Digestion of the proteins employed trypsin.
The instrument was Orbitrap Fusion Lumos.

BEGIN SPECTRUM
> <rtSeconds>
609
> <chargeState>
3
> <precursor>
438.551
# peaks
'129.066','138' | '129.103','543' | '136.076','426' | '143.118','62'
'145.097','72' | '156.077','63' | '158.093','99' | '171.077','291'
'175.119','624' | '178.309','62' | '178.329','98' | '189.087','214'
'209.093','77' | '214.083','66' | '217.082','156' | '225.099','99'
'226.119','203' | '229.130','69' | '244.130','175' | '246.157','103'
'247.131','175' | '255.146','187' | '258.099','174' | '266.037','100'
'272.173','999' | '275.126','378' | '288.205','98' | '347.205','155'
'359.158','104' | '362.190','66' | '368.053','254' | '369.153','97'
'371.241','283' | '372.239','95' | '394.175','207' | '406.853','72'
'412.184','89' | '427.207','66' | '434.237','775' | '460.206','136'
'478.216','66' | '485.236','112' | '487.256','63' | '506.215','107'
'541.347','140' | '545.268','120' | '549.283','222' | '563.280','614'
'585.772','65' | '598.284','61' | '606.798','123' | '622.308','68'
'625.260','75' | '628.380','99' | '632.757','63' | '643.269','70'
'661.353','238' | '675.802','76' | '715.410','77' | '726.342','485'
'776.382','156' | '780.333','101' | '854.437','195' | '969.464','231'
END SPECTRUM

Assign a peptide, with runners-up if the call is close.
TDKN[Deamidated]KYESTAR (0.99)

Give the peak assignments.
175.119 = y1, 246.157 = y2, 347.205 = y3, 434.237 = y4, 563.280 = y5, 726.342 = y6, 854.437 = y7, 969.464 = y8, 485.236 = y8++, 549.283 = y9++, 606.798 = y10++, 217.082 = b2, 460.206 = b4, 158.093 = y1-NH3, 229.130 = y2-NH3, 545.268 = y5-H2O, 598.284 = y10-NH3++, 189.087 = a2, 244.130 = int DK, 359.158 = int DKN[Deamidated], 487.256 = int DKN[Deamidated]K, 136.076 = immonium Y

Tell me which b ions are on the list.
b2 and b4.

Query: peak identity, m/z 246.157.
The peak at m/z 246.157 is y2: the last 2 residues (AR), charge 1+.

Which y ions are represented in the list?
y1, y2, y3, y4, y5, y6, y7, y8, y9 and y10.